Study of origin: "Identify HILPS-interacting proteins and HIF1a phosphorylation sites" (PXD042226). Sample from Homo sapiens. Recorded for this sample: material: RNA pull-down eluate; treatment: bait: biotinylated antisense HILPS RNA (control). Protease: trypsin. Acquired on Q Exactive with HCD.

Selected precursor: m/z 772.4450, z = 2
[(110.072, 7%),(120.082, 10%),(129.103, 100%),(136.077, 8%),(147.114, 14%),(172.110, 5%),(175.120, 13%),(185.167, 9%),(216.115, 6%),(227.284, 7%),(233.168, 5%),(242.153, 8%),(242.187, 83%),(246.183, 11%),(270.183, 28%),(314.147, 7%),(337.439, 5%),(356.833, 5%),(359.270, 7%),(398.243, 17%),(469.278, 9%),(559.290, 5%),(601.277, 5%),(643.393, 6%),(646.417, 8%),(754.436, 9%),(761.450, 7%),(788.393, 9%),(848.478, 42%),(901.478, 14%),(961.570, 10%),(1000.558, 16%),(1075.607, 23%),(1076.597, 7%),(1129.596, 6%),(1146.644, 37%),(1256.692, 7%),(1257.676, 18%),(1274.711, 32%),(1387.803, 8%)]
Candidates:
1. [Carbamidomethyl]-VLQANISDTSVIVK (prob. 75%)
Neutral mass: 1542.875 Da
Fragment annotation:
[(110.072, 7%) = none,(120.082, 10%) = none,(129.103, 100%) = a1,(136.077, 8%) = none,(147.114, 14%) = y1,(172.110, 5%) = none,(175.120, 13%) = none,(185.167, 9%) = none,(216.115, 6%) = none,(227.284, 7%) = none,(233.168, 5%) = none,(242.153, 8%) = LQ internal,(242.187, 83%) = a2,(246.183, 11%) = y2,(270.183, 28%) = b2,(314.147, 7%) = QAN internal,(337.439, 5%) = none,(356.833, 5%) = none,(359.270, 7%) = y3,(398.243, 17%) = b3,(469.278, 9%) = b4,(559.290, 5%) = none,(601.277, 5%) = none,(643.393, 6%) = none,(646.417, 8%) = y6,(754.436, 9%) = none,(761.450, 7%) = y7,(788.393, 9%) = none,(848.478, 42%) = y8,(901.478, 14%) = none,(961.570, 10%) = y9,(1000.558, 16%) = none,(1075.607, 23%) = y10,(1076.597, 7%) = none,(1129.596, 6%) = none,(1146.644, 37%) = y11,(1256.692, 7%) = y12-H2O,(1257.676, 18%) = y12-NH3,(1274.711, 32%) = y12,(1387.803, 8%) = y13]